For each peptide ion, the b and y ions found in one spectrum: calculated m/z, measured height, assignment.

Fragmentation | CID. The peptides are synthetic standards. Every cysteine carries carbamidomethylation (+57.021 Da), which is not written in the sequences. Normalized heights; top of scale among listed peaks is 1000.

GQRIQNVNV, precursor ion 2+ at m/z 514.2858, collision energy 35
186.087 (65) b_2
232.129 (416) y_2
331.198 (67) y_3
342.188 (103) b_3
349.191 (9) b_6^2
398.725 (153) b_7^2
421.746 (6) y_7^2
445.241 (162) y_4
455.746 (838) b_8^2
485.775 (5) y_8^2
573.299 (68) y_5
583.331 (282) b_5
686.383 (73) y_6
697.374 (144) b_6
796.442 (1000) b_7
842.484 (31) y_7
910.485 (22) b_8

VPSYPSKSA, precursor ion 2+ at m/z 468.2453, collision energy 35
177.087 (32) y_2
197.128 (74) b_2
245.137 (25) y_5^2
284.160 (19) b_3
305.182 (7) y_3
326.669 (2) y_6^2
370.185 (6) y_7^2
380.205 (6) b_7^2
392.214 (10) y_4
418.711 (1000) y_8^2
423.721 (56) b_8^2
447.224 (91) b_4
489.267 (297) y_5
544.277 (4) b_5
631.309 (11) b_6
652.330 (55) y_6
739.362 (210) y_7
759.404 (99) b_7
836.415 (44) y_8
846.436 (4) b_8

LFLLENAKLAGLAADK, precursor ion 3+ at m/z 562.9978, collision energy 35
261.160 (92) b_2
262.140 (12) y_2
287.663 (1) y_6^2
323.182 (1) y_7^2
333.177 (3) y_3
374.244 (29) b_3
379.724 (3) y_8^2
404.214 (8) y_4
443.771 (3) y_9^2
465.276 (5) b_8^2
479.290 (3) y_10^2
487.328 (11) b_4
517.298 (7) y_5
521.818 (8) b_9^2
536.311 (13) y_11^2
557.337 (3) b_10^2
574.320 (38) y_6
585.848 (2) b_11^2
600.833 (80) y_12^2
616.370 (5) b_5
642.390 (6) b_12^2
645.357 (16) y_7
657.375 (196) y_13^2
677.908 (4) b_13^2
713.917 (1000) y_14^2
730.413 (1) b_6
758.441 (15) y_8
770.940 (2) b_15^2
787.451 (52) y_15^2
801.451 (4) b_7
886.536 (1) y_9
929.545 (6) b_8
957.573 (1) y_10
1042.630 (3) b_9
1071.616 (1) y_11
1113.667 (1) b_10
1170.688 (1) b_11
1200.658 (1) y_12
1283.772 (1) b_12

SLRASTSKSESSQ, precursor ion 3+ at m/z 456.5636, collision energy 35
147.076 (114) y_1
179.116 (1) b_3^2
201.123 (5) b_2
214.634 (2) b_4^2
234.108 (34) y_2
258.150 (24) b_5^2
321.140 (85) y_3
333.159 (13) y_6^2
352.190 (16) b_7^2
357.224 (53) b_3
376.675 (30) y_7^2
416.238 (63) b_8^2
428.262 (47) b_4
450.183 (354) y_4
470.715 (5) y_9^2
506.233 (23) y_10^2
515.294 (35) b_5
524.275 (360) b_10^2
537.215 (33) y_5
567.791 (241) b_11^2
584.284 (77) y_11^2
611.307 (1000) b_12^2
616.341 (37) b_6
665.310 (21) y_6
703.373 (13) b_7
752.342 (12) y_7
831.468 (4) b_8

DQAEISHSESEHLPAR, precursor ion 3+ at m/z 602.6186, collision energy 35
172.108 (1) y_3^2
175.119 (19) y_1
244.093 (121) b_2
246.156 (7) y_2
297.180 (52) y_5^2
315.130 (59) b_3
343.209 (152) y_3
391.177 (4) b_7^2
405.217 (56) y_7^2
434.693 (4) b_8^2
444.173 (52) b_4
456.293 (85) y_4
469.738 (13) y_8^2
499.215 (15) b_9^2
513.254 (87) y_9^2
557.257 (28) b_5
581.784 (365) y_10^2
593.352 (100) y_5
607.252 (5) b_11^2
625.300 (185) y_11^2
644.289 (41) b_6
675.781 (109) b_12^2
681.842 (365) y_12^2
722.394 (17) y_6
732.323 (90) b_13^2
746.363 (345) y_13^2
780.850 (5) b_14^2
781.348 (7) b_7
781.882 (1000) y_14^2
809.426 (29) y_7
816.368 (31) b_15^2
845.911 (8) y_15^2
868.380 (4) b_8
938.469 (14) y_8
997.422 (19) b_9
1025.501 (33) y_9
1084.454 (2) b_10
1162.560 (5) y_10
1213.497 (18) b_11
1249.592 (2) y_11
1350.556 (1) b_12
1463.640 (1) b_13

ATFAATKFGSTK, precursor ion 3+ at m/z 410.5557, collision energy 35
147.113 (5) y_1
168.100 (1) y_3^2
173.092 (73) b_2
248.160 (1) y_2
270.145 (14) y_5^2
320.160 (5) b_3
334.192 (4) y_6^2
335.193 (3) y_3
346.192 (33) b_7^2
384.716 (40) y_7^2
391.198 (17) b_4
392.214 (33) y_4
419.727 (3) b_8^2
420.235 (44) y_8^2
448.237 (3) b_9^2
455.753 (82) y_9^2
462.235 (9) b_5
529.287 (1000) y_10^2
539.282 (44) y_5
542.277 (14) b_11^2
563.282 (5) b_6
579.811 (64) y_11^2
667.377 (1) y_6
691.377 (8) b_7
768.425 (1) y_7
838.446 (1) b_8
839.462 (1) y_8
895.467 (1) b_9
910.499 (1) y_9

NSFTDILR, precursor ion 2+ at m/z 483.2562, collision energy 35
175.119 (90) y_1
202.082 (295) b_2
288.203 (110) y_2
309.184 (5) y_5^2
349.151 (415) b_3
382.719 (82) y_6^2
401.287 (97) y_3
426.235 (99) y_7^2
450.198 (106) b_4
516.314 (209) y_4
565.225 (42) b_5
617.362 (958) y_5
678.309 (33) b_6
764.430 (1000) y_6
791.393 (46) b_7
851.462 (34) y_7

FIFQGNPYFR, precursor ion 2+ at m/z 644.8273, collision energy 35
261.160 (176) b_2
322.187 (56) y_2
408.228 (92) b_3
441.217 (20) y_7^2
485.251 (30) y_3
514.751 (1000) y_8^2
536.287 (113) b_4
571.293 (32) y_9^2
582.303 (529) y_4
593.308 (53) b_5
696.346 (125) y_5
707.351 (141) b_6
753.368 (611) y_6
804.404 (5) b_7
881.426 (276) y_7
967.467 (36) b_8
1028.495 (519) y_8
1114.536 (36) b_9
1141.579 (3) y_9

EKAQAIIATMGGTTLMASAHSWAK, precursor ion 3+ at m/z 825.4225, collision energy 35
246.134 (7) y_4^2
258.145 (39) b_2
264.642 (4) b_5^2
314.664 (36) y_5^2
321.184 (11) b_6^2
329.182 (70) b_3
350.182 (32) y_6^2
404.229 (79) y_3
413.245 (12) b_8^2
429.217 (53) y_8^2
457.241 (68) b_4
491.261 (175) y_4
494.737 (103) y_9^2
528.278 (75) b_5
529.289 (98) b_10^2
551.279 (66) y_10^2
586.311 (45) b_12^2
601.803 (97) y_11^2
628.320 (223) y_5
641.362 (127) b_6
652.327 (80) y_12^2
680.838 (118) y_13^2
687.358 (148) b_14^2
699.357 (213) y_6
709.348 (202) y_14^2
754.446 (220) b_7
774.869 (301) y_15^2
786.389 (394) y_7
809.421 (210) b_16^2
844.939 (119) b_17^2
857.426 (399) y_8
860.911 (717) y_17^2
888.455 (62) b_18^2
917.453 (1000) y_18^2
926.531 (64) b_9
973.995 (646) y_19^2
988.467 (462) y_9
992.503 (214) b_20^2
1009.514 (752) y_20^2
1057.571 (172) b_10
1073.543 (323) y_21^2
1101.551 (179) y_10
1109.061 (854) y_22^2
1114.593 (102) b_11
1129.059 (42) b_22^2
1164.577 (101) b_23^2
1171.614 (36) b_12
1173.109 (95) y_23^2
1202.599 (57) y_11
1272.662 (23) b_13
1303.646 (47) y_12
1360.668 (42) y_13
1373.709 (10) b_14
1417.689 (38) y_14
1486.793 (17) b_15
1548.730 (20) y_15
1617.834 (3) b_16
1649.777 (12) y_16
1688.871 (5) b_17
1720.815 (4) y_17
1846.940 (11) b_19

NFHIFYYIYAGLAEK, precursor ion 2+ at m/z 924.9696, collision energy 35
276.155 (10) y_2
347.193 (41) y_3
376.203 (15) y_7^2
399.178 (216) b_3
460.277 (22) y_4
512.262 (191) b_4
514.277 (8) y_9^2
517.298 (92) y_5
588.335 (85) y_6
595.808 (3) y_10^2
631.306 (34) b_9^2
659.330 (156) b_5
669.342 (14) y_11^2
695.335 (30) b_11^2
751.398 (173) y_7
787.396 (12) b_13^2
794.414 (1000) y_13^2
822.393 (174) b_6
851.917 (44) b_14^2
864.483 (162) y_8
867.948 (56) y_14^2
985.457 (122) b_7
1027.546 (300) y_9
1098.541 (120) b_8
1190.609 (365) y_10
1261.604 (77) b_9
1332.641 (73) b_10
1337.678 (877) y_11
1389.663 (46) b_11
1450.762 (258) y_12
1502.747 (38) b_12
1573.784 (16) b_13
1587.821 (30) y_13
1702.826 (14) b_14

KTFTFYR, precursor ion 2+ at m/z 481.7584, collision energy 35
175.119 (24) y_1
230.150 (40) b_2
313.171 (2) b_5^2
338.182 (27) y_2
367.187 (10) y_5^2
377.218 (11) b_3
394.703 (1) b_6^2
417.711 (4) y_6^2
485.251 (12) y_3
586.298 (138) y_4
625.334 (10) b_5
733.367 (541) y_5
788.398 (25) b_6
834.414 (1000) y_6

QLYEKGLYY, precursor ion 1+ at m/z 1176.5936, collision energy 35
405.213 (55) b_3
458.229 (1) y_3
515.250 (7) y_4
534.256 (130) b_4
643.345 (387) y_5
662.351 (115) b_5
719.372 (99) b_6
772.388 (195) y_6
832.456 (666) b_7
935.451 (214) y_7
995.520 (1000) b_8
1048.535 (14) y_8